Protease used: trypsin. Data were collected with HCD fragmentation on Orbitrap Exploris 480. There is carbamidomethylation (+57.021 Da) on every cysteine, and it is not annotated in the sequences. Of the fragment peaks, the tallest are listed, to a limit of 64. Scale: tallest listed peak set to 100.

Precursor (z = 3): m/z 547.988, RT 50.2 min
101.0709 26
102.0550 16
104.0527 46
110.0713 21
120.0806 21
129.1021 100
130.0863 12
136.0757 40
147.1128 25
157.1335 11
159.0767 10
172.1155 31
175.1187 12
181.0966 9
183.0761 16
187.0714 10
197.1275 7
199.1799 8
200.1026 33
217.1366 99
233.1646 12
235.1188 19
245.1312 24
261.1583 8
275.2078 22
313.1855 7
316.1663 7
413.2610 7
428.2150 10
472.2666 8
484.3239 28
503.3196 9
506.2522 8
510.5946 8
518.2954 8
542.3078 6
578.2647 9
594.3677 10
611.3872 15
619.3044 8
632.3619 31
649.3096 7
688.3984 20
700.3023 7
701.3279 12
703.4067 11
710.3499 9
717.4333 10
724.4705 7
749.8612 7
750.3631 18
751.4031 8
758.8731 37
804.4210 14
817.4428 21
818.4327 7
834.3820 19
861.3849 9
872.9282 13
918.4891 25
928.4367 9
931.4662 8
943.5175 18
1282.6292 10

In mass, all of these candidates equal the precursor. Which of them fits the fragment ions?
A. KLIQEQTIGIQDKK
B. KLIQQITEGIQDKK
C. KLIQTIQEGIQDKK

B.

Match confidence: 99%
Peak assignments: 101.0709 imm. Q; 102.0550 imm. E; 129.1021 y1-H2O; 130.0863 y1-NH3; 147.1128 y1; 233.1646 b4-H2O++; 275.2078 y2; 413.2610 b7++; 518.2954 y4; 611.3872 b5; 688.3984 y6; 724.4705 b6; 817.4428 y7; 918.4891 y8
Probable second peptide in the scan: MLAQLDPHSTYNNAEEVKK, 4+, precursor 547.77. Ions: 245.1312 b2; 316.1663 b3; 503.3196 y4; 632.3619 y5; 1282.6292 y11